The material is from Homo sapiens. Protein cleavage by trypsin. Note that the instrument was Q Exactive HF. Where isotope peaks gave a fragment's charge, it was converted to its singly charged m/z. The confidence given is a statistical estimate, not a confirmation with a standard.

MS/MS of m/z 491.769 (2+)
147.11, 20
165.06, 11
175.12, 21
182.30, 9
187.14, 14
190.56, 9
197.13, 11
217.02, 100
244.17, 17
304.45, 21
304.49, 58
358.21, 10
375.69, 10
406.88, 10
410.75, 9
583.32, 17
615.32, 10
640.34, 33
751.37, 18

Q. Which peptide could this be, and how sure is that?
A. LTQGPQNPK - firm, 99%

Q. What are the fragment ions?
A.
| m/z | ion |
|---|---|
| 147.11 | y1 |
| 244.17 | y2 |
| 358.21 | y3 |
| 583.32 | y5 |
| 640.34 | y6 |
| 751.37 | y7-NH3 |
| 197.13 | b2-H2O |
| 187.14 | a2 |

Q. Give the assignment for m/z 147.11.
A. You are looking at y1 at m/z 147.11, which corresponds to the last residue (K), charge 1+.

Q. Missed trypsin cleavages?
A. No site was missed.

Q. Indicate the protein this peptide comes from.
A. Acyl-coenzyme A thioesterase 9, mitochondrial (ACOT9, Q9Y305), residues 22 to 30.